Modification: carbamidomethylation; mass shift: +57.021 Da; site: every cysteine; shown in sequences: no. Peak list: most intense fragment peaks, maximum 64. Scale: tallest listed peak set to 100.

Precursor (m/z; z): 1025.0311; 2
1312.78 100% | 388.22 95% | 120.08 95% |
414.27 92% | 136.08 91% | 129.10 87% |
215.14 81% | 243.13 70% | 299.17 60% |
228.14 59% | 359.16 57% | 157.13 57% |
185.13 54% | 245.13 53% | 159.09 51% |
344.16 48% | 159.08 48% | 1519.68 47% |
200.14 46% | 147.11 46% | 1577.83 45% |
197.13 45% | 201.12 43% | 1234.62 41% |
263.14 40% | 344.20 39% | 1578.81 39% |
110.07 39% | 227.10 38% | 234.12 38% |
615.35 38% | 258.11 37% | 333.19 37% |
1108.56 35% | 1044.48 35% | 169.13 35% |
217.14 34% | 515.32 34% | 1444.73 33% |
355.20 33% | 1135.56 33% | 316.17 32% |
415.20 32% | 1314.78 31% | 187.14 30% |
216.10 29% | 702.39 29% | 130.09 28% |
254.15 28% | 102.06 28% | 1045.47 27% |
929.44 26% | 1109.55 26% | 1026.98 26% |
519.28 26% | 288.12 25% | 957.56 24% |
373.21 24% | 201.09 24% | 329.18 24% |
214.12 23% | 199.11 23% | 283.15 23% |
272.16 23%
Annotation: y(1) = 147.11, y(4) = 388.22, y(6) = 615.35, y(10) = 1135.56, y(11) = 1234.62, y(14) = 1577.83, b(2) = 215.14, b(3) = 272.16, y(1)-H2O = 129.10, y(1)-NH3 = 130.09, b(2)-H2O = 197.13, b(3)-H2O = 254.15, a(2) = 187.14, GEA internal = 258.11, TGE internal = 288.12, APF internal = 316.17, PFV internal = 344.20, LPSG internal = 355.20, TGEA internal = 359.16, E immonium = 102.06, F immonium = 120.08, Y immonium = 136.08
Peptide call: LTGEAPFVVDYEINLPSGK [probable]
Mods: none | Formula: C94H145N21O30 | Monoisotopic mass: 2048.0466 Da | Share of listed intensity explained: 39% | Bonds covered: 8 of 18 | Organism: Candida albicans

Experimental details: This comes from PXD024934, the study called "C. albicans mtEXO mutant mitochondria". Sample: Candida albicans. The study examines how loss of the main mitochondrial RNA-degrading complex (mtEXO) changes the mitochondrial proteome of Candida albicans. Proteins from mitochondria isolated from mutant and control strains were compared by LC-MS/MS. Conditions of this sample: material: isolated mitochondria; extract: FASP trypsin digest. For digestion, trypsin was used. Note that the data were acquired on LTQ Orbitrap Elite with HCD fragmentation.